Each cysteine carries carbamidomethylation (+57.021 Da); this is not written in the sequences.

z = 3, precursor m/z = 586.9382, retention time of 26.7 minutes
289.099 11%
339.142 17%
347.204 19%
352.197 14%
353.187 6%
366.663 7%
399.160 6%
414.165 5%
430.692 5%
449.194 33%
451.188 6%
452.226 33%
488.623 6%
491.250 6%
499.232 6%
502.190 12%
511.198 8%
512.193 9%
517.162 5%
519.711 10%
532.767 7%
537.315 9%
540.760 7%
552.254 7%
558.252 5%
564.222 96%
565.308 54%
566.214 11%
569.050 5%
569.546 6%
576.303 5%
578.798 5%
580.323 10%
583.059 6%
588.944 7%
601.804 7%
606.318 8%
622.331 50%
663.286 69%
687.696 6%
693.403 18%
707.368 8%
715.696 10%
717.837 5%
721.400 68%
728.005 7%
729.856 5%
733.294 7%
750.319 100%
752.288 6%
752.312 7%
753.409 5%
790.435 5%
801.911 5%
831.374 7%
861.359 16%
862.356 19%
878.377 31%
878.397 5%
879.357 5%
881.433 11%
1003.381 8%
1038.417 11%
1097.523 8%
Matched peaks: 449.19 (y3), 564.22 (y4), 663.29 (y5), 750.32 (y6), 878.38 (y7), 1038.42 (y8), 519.71 (y8²⁺), 339.14 (b3), 452.23 (b4), 565.31 (b5), 622.33 (b6), 721.40 (b7), 881.43 (b8), 733.29 (y6-NH3), 366.66 (y6-H2O²⁺), 861.36 (y7-NH3), 430.69 (y7-H2O²⁺), 511.20 (y8-NH3²⁺), 352.20 (b7-H2O²⁺), 537.32 (a5), 693.40 (a7), 289.10 (int. CQ)
Candidate sequences:
- SNHLIGVCQSVDNCR: 0.99
Chemical formula: C69H115N25O25S2 | Calculated monoisotopic mass: 1757.7937 Da | Intensity explained: 69% | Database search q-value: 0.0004 | Neutral mass: 1757.793 Da | Residues whose order the peaks leave open: S1-H3, N13-R15

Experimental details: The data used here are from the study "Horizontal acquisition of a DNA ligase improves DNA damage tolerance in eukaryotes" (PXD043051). The sample was obtained from Adineta vaga. Experimental condition: material: whole animal soluble protein extract. Digestion: trypsin. The mass spectrometer was timsTOF Pro.